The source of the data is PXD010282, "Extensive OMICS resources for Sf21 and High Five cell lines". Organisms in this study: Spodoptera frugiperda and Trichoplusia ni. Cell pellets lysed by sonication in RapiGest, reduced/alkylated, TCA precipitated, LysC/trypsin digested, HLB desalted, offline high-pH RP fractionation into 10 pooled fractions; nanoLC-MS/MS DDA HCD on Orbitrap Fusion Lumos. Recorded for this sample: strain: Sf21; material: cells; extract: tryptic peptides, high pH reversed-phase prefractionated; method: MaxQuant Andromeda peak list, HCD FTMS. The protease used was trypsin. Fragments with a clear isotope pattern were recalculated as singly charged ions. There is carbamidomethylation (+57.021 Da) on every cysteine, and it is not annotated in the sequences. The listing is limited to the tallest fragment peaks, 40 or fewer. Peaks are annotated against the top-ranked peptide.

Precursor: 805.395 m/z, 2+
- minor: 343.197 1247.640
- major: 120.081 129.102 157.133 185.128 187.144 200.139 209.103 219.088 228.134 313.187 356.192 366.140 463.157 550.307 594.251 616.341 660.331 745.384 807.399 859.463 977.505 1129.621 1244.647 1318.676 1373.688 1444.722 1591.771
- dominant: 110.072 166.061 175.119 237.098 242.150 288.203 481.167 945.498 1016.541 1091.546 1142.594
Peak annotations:
mz,ion
110.072,H immonium
157.133,internal LA-28
166.061,b1
175.119,y1
185.128,internal LA
209.103,a2
219.088,b2-18
237.098,b2
366.140,b3
463.157,b4-18
481.167,b4
594.251,b5
616.341,y5
745.384,y6
945.498,y8
1016.541,y9
1129.621,y10
1244.647,y11
1373.688,y12
1444.722,y13
Peptide call: [Formyl]-HAEDLASLEQELAR
Estimated confidence: 90%
Mods: formylation on the N-terminus | Elemental formula: C67H108N20O26 | Explained intensity: 58% | Bonds covered: 9 of 13 | Observed mass: 1608.775 Da | Residues the ladder does not order: S7-L8, Q10-A13